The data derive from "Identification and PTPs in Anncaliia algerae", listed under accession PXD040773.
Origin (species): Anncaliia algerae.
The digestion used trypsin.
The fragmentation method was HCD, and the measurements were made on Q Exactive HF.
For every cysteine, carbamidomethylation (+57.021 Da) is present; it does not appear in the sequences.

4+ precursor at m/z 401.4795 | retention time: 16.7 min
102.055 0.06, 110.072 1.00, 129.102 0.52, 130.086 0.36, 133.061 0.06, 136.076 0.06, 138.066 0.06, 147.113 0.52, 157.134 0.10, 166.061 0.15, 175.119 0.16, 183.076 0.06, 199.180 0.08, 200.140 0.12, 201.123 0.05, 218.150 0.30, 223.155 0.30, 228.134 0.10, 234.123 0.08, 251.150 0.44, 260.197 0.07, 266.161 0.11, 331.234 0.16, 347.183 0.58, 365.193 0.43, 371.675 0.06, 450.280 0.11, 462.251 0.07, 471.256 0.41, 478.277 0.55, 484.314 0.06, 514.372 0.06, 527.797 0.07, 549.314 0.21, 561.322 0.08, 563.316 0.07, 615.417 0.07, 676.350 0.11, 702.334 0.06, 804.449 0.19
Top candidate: HINLAIHKDTELAK
How sure: 99%
PTMs: none
Monoisotopic mass: 1601.8889 Da
Share of listed intensity explained: 86%
Neutral mass: 1601.889 Da
Order not shown by the fragments: H1-I2, T10-E11
Fragment ions: 102.055 is immonium E, 110.072 is immonium H, 129.102 is y1-H2O, 130.086 is y1-NH3, 147.113 is y1, 200.140 is y2-H2O, 201.123 is y2-NH3, 218.150 is y2, 223.155 is a2, 228.134 is IN internal, 251.150 is b2, 266.161 is HK internal, 331.234 is y3, 347.183 is b3-H2O, 365.193 is b3, 450.280 is a4, 462.251 is y8-H2O++, 471.256 is y8++, 478.277 is b4, 527.797 is y9++, 549.314 is b5, 561.322 is y5, 563.316 is y10++, 676.350 is y6, 804.449 is y7